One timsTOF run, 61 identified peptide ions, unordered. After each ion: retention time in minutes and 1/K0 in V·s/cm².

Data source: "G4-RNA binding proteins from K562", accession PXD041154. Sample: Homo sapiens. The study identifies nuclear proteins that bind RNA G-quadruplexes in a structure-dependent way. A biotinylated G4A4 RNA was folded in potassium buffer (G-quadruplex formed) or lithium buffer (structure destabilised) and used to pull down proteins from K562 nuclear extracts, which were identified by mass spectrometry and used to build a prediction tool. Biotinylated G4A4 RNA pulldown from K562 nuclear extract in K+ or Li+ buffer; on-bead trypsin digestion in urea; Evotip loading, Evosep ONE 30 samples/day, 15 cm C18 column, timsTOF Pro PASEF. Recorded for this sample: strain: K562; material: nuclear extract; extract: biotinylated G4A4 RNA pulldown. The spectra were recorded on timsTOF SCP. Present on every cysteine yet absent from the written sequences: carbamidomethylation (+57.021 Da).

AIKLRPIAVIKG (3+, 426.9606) RT 20.2 min; 1/K0 = 0.802
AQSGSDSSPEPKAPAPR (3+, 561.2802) RT 9.4 min; 1/K0 = 0.864
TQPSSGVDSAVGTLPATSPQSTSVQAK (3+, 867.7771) RT 21.3 min; 1/K0 = 0.978
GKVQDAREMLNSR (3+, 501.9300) RT 15.1 min; 1/K0 = 0.769
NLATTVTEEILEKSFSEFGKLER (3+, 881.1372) RT 42.7 min; 1/K0 = 1.084
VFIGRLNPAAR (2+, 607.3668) RT 19.7 min; 1/K0 = 0.947
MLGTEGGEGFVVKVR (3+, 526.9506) RT 24.2 min; 1/K0 = 0.833
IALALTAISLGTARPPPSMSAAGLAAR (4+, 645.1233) RT 36.7 min; 1/K0 = 0.940
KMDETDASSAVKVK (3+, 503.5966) RT 11.5 min; 1/K0 = 0.806
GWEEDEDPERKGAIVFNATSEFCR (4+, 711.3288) RT 29.2 min; 1/K0 = 0.824
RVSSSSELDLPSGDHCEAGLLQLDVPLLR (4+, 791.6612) RT 37.4 min; 1/K0 = 0.862
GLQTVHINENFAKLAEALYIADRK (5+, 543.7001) RT 37.4 min; 1/K0 = 0.844
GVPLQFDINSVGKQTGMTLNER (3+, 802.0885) RT 32.2 min; 1/K0 = 0.909
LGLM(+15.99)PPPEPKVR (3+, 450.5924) RT 19.2 min; 1/K0 = 0.747
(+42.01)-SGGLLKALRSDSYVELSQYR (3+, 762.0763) RT 38.0 min; 1/K0 = 0.933
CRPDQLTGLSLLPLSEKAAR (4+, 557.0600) RT 30.1 min; 1/K0 = 0.874
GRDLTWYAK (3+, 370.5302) RT 18.7 min; 1/K0 = 0.697
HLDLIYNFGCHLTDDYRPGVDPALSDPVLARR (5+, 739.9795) RT 34.0 min; 1/K0 = 0.998
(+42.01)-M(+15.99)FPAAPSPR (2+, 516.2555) RT 23.0 min; 1/K0 = 0.828
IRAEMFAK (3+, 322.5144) RT 15.7 min; 1/K0 = 0.689
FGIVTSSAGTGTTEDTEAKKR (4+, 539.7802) RT 15.4 min; 1/K0 = 0.811
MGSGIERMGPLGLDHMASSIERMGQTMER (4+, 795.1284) RT 36.2 min; 1/K0 = 0.930
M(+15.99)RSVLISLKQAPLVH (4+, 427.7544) RT 23.3 min; 1/K0 = 0.755
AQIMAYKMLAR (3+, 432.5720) RT 23.3 min; 1/K0 = 0.733
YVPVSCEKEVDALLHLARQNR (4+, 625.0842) RT 32.2 min; 1/K0 = 0.847
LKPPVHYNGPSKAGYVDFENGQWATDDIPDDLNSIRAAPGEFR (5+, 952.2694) RT 33.5 min; 1/K0 = 1.037
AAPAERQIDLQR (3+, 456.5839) RT 14.4 min; 1/K0 = 0.733
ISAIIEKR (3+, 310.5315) RT 12.7 min; 1/K0 = 0.685
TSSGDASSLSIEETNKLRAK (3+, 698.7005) RT 17.4 min; 1/K0 = 0.927
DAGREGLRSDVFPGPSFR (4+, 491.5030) RT 24.4 min; 1/K0 = 0.815
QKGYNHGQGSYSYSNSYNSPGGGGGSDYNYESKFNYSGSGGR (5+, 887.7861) RT 19.6 min; 1/K0 = 0.968
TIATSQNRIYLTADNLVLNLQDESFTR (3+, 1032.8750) RT 41.9 min; 1/K0 = 1.037
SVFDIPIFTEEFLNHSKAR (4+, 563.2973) RT 42.3 min; 1/K0 = 0.835
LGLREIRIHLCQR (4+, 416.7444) RT 22.0 min; 1/K0 = 0.744
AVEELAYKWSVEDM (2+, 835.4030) RT 35.7 min; 1/K0 = 1.042
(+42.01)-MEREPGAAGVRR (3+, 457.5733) RT 12.7 min; 1/K0 = 0.770
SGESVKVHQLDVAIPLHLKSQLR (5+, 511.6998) RT 24.7 min; 1/K0 = 0.811
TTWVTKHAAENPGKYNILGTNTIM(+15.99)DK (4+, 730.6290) RT 21.6 min; 1/K0 = 0.971
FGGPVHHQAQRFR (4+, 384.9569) RT 9.5 min; 1/K0 = 0.693
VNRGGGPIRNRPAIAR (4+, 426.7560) RT 9.1 min; 1/K0 = 0.782
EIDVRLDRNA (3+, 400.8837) RT 17.3 min; 1/K0 = 0.721
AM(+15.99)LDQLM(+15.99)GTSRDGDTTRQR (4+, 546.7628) RT 13.2 min; 1/K0 = 0.816
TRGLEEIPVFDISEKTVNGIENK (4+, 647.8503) RT 33.8 min; 1/K0 = 0.869
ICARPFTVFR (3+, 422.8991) RT 24.2 min; 1/K0 = 0.786
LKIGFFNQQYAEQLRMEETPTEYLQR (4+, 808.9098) RT 34.3 min; 1/K0 = 0.849
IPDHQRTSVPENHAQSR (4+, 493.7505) RT 7.3 min; 1/K0 = 0.811
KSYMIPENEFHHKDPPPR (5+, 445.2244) RT 14.7 min; 1/K0 = 0.729
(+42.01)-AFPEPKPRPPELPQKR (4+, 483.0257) RT 19.4 min; 1/K0 = 0.779
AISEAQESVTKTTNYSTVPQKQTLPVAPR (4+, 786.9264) RT 20.0 min; 1/K0 = 0.992
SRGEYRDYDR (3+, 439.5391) RT 8.1 min; 1/K0 = 0.708
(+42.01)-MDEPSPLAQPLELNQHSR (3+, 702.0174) RT 31.5 min; 1/K0 = 0.907
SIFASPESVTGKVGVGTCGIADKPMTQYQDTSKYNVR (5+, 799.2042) RT 26.6 min; 1/K0 = 1.026
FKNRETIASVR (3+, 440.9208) RT 10.9 min; 1/K0 = 0.778
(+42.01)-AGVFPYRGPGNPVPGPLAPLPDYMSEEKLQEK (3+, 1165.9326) RT 38.5 min; 1/K0 = 1.090
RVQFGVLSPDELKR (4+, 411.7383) RT 23.5 min; 1/K0 = 0.741
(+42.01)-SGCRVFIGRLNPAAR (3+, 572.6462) RT 23.9 min; 1/K0 = 0.856
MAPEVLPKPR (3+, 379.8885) RT 15.8 min; 1/K0 = 0.729
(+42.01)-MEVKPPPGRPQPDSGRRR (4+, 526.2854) RT 12.2 min; 1/K0 = 0.851
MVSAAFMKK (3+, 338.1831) RT 16.4 min; 1/K0 = 0.676
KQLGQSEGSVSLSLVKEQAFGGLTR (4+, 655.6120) RT 28.9 min; 1/K0 = 0.911
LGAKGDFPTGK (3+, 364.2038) RT 13.2 min; 1/K0 = 0.695